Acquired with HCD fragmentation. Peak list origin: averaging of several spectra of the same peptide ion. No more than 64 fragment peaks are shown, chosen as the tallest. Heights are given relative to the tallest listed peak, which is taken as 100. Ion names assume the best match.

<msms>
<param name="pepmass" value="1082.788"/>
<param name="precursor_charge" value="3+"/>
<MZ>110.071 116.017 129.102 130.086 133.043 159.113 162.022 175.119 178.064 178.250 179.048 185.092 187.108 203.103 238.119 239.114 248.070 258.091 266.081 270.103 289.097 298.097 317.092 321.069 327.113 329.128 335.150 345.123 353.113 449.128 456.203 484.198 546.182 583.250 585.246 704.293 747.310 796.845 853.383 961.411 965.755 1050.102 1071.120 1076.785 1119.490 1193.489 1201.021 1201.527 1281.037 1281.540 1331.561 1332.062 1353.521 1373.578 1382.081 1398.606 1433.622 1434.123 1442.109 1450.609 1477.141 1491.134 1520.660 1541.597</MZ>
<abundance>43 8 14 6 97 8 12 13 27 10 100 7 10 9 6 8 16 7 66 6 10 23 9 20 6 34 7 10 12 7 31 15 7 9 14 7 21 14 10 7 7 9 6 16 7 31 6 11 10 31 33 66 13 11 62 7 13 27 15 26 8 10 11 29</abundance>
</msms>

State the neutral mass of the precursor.
Take the m/z, subtract 1.00728, multiply what remains by 3, and you get 3245.342 Da.

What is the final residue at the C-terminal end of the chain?
Cysteine [C].

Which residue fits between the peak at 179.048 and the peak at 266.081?
The gap equals 87.033 and corresponds to serine (S), which has a residue mass of 87.032.

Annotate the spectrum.
  179.048 y1 +C(+57.02)
  266.081 y2 +S
  353.113 y3 +S
  1193.489 y10
  1353.521 y11 +C(+57.02)
  1541.597 y13 +ST
  1119.490 y19 2+
  1201.021 y20 2+ +Y
  1281.037 y21 2+ +C(+57.02)
  1331.561 y22 2+ +T
  1382.081 y23 2+ +T
  1450.609 y24 2+ +H
  187.108 b2 +VS
  484.198 b4 +C(+57.02)H
  585.246 b5 +T
  583.250 b9 2+
  747.310 b12 2+ +PAC(+57.02)
  796.845 b13 2+ +V
  853.383 b14 2+ +I
  1491.134 b25 2+
  248.070 y2-H2O
  1373.578 y23-NH3 2+
  1442.109 y24-NH3 2+
  329.128 b3-H2O
  159.113 a2
  456.203 a4
  1076.785 p-H2O 3+
  185.092 int. TT-H2O
  203.103 int. TT
  239.114 int. HT
  258.091 int. C(+57.02)P
  270.103 int. C(+57.02)H-CO
  298.097 int. C(+57.02)H
  321.069 int. C(+57.02)C(+57.02)
  110.071 immonium H
  133.043 immonium C(cam)
  1201.527 y20 2+ isotope
  1332.062 y22 2+ isotope

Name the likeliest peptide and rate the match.
VSC(+57.02)HTTC(+57.02)YRPAC(+57.02)VISTC(+57.02)PRPVC(+57.02)C(+57.02)ASSC(+57.02), probability 99%

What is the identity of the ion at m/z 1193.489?
Peak at m/z 1193.489, assigned y10: the last 10 residues (PRPVCCASSC), charge 1+.